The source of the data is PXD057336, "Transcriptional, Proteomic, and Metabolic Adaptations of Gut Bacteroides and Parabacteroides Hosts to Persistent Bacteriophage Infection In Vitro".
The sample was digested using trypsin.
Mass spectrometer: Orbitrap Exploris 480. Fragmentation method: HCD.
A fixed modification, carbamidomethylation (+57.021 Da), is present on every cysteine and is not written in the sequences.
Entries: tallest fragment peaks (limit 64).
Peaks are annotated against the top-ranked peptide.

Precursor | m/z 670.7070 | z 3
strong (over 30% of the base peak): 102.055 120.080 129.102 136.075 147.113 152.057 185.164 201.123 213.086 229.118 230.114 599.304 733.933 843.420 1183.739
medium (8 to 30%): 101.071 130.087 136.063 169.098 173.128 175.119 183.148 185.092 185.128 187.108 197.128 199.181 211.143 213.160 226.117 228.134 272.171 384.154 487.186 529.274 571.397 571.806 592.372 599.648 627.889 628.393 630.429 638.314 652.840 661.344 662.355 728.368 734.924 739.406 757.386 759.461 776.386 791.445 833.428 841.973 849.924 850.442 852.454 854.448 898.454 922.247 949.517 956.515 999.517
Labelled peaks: 147.113 y1 +K, 630.429 y5, 1183.739 y10, 592.372 y10^2+, 627.889 y11^2+ +A, 733.933 y13^2+ +PD, 791.445 y14^2+ +D, 841.973 y15^2+ +T, 229.118 b2 +LD, 129.102 y1-H2O, 130.087 y1-NH3, 201.123 a2, 102.055 imm(E), 628.393 y11^2+ isotope
Proposed peptide: LDVTDPDAPTLLETLIRK, high
PTMs: none | Calculated mass: 2009.1045 Da | Precursor error: -2.6 ppm | Neutral mass: 2009.099 Da